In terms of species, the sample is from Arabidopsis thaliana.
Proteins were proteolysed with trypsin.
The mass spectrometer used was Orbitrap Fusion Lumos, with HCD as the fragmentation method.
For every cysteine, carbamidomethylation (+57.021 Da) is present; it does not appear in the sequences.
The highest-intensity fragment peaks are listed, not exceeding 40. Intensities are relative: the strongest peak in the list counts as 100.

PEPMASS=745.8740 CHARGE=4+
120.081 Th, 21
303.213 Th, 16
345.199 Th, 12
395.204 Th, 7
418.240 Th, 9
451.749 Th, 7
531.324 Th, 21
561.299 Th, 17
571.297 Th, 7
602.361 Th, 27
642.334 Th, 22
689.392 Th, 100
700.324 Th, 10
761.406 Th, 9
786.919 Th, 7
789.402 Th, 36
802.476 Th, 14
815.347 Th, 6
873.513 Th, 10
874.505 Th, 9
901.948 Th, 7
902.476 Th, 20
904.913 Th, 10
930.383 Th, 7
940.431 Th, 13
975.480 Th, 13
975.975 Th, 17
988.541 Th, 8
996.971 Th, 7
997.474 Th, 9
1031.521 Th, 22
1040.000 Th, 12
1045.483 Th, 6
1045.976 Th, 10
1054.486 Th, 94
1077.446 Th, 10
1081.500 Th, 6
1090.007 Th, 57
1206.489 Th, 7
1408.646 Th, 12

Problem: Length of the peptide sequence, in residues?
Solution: The peptide is 26 residues long.

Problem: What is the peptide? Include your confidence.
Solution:
  RPPGYAFLEFDDERDALDAISALDRK | 0.99

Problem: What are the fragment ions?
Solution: 689.392 = y6, 1054.486 = b18^2, 1090.007 = b19^2, 789.402 = b7, 602.361 = y5, 642.334 = b6, 1031.521 = b9, 531.324 = y4, 120.081 = immonium F, 975.975 = y17^2 M+1, 303.213 = y2, 802.476 = y7, 975.480 = y17^2, 940.431 = b16^2, 1408.646 = b12, 1040.000 = y18^2, 345.199 = y6^2, 1045.976 = b18-17^2, 904.913 = b15^2, 873.513 = y8, 997.474 = b17^2 M+1, 418.240 = y3, 761.406 = a7, 988.541 = y9, 451.749 = b8^2, 786.919 = y14^2, 901.948 = y16^2, 571.297 = b5, 996.971 = b17^2, 395.204 = b7^2, 1081.500 = b19-17^2, 1045.483 = b18-18^2

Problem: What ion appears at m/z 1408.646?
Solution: Identity of m/z 1408.646: b12 - the first 12 residues (RPPGYAFLEFDD), charge 1+.